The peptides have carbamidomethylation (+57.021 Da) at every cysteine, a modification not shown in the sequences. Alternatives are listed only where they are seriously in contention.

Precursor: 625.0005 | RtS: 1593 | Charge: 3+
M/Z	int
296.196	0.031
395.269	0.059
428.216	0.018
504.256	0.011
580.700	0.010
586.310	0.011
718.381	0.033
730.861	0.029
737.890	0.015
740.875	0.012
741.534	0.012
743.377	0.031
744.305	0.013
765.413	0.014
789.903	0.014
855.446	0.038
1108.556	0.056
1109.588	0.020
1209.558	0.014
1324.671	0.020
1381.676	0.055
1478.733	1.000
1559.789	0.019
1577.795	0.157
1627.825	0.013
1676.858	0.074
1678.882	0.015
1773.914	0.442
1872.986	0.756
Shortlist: {"VPVVPGTDGPVHTLEEAR": "very high, 99%"}
Mods: none
Molecular formula: C82H133N23O27
Precursor mass error: +3.0 ppm
Backbone bonds with an ion: 10 of 17
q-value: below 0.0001
Precursor neutral mass: 1871.980 Da
Residues whose order the peaks leave open: T7-D8, G9-V11, T13-E16, A17-R18
Fragment matches: 1478.733 y14, 1872.986 p, 1773.914 y17, 1577.795 y15, 1676.858 y16, 395.269 b4, 1108.556 y10, 1381.676 y13, 855.446 y7, 718.381 y6, 296.196 b3, 730.861 y14-H2O²⁺, 1324.671 y12, 1559.789 y15-H2O, 428.216 y7²⁺, 765.413 b8, 1627.825 b16

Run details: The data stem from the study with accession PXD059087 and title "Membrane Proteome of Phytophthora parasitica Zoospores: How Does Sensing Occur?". organism=Phytophthora nicotianae. Experimental condition: material: zoospore flagella membrane fraction; time: zoospore stage; medium: V8 liquid medium, then 2% water agar for 7 days, zoospores released in water; extract: membrane-enriched (Mem-PER), SDS-PAGE gel band in-gel tryptic digest. Proteolysis: trypsin. The instrument in this experiment was timsTOF Pro.